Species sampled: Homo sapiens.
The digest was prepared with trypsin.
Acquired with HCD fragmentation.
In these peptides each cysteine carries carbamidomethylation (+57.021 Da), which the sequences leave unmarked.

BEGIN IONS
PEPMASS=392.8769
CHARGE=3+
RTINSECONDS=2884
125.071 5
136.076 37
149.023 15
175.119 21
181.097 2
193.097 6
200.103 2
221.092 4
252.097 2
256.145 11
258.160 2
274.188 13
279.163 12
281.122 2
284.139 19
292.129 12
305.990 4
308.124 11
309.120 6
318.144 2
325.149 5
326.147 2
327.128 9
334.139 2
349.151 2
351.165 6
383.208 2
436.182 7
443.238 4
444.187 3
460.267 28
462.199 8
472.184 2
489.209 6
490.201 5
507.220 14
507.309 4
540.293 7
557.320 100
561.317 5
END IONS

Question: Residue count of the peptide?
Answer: The peptide is 10 residues long.

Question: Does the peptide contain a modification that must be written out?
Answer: Nope.

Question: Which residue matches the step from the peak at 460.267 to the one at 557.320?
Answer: The interval measures 97.053 and matches proline (P), residue mass 97.053.

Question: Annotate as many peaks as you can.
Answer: Y immonium 136.076, y1 175.119, int(GY-CO) 193.097, int(QA) 200.103, int(GY) 221.092, int(PW-CO) 256.145, y2 274.188, y4++ 279.163, int(PW) 284.139, int(YQ) 292.129, b3 308.124, int(GYQ) 349.151, int(PWV) 383.208, b4 436.182, y3-NH3 443.238, y3 460.267, b5-H2O 489.209, b5 507.220, y4-NH3 540.293, y4 557.320

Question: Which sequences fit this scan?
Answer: SGYQALPWVR
Match confidence: very strong

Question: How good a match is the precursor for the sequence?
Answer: That is an error of +0.1 ppm, since the calculated m/z is 392.8769.

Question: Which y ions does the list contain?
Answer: y1, y2, y3 and y4.